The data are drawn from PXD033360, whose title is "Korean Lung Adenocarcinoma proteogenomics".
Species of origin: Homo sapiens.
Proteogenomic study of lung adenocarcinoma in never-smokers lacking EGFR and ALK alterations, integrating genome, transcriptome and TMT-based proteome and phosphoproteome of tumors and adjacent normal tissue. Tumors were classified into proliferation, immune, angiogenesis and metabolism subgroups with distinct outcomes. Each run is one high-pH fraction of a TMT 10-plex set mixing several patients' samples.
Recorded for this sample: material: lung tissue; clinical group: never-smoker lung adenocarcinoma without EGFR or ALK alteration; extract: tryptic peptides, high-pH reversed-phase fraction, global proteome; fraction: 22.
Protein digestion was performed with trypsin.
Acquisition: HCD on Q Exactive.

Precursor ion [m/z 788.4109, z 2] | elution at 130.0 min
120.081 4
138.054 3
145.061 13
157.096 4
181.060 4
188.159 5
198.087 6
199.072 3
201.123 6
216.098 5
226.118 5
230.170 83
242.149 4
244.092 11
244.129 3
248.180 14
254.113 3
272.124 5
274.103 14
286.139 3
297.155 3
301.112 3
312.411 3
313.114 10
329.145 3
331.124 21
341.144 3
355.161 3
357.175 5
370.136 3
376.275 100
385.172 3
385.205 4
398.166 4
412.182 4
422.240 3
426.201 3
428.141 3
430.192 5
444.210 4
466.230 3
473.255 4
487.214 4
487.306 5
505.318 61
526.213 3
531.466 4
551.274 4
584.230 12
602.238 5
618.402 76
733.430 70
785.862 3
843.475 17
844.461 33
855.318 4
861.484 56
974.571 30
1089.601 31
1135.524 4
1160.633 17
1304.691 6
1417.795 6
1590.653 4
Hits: {"GDVGSADIQDLEK(tmt)": "high, 90%"}
Theoretical neutral mass: 1574.7991 Da | Mass error: +5.2 ppm | Intensity explained: 83% | Bonds covered: 10 of 12 | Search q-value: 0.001 | Species: Homo sapiens | Order taken from the database: G1-V3
Assigned peaks: a(2) (145.061); internal-VG (157.096); internal-GSA-H2O (198.087); internal-GSA (216.098); tag ion (230.170); internal-IQ (242.149); internal-QD (244.092); a(3) (244.129); b(3)-H2O (254.113); b(3) (272.124); internal-SAD (274.103); b(4) (329.145); internal-GSAD (331.124); internal-DIQ (357.175); y(1) (376.275); b(5)-H2O (398.166); b(6) (487.214); y(2)-H2O (487.306); y(2) (505.318); b(7)-H2O (584.230); b(7) (602.238); y(3) (618.402); y(4) (733.430); y(5)-H2O (843.475); y(5)-NH3 (844.461); y(5) (861.484); y(6) (974.571); y(7) (1089.601); y(8) (1160.633); y(10) (1304.691)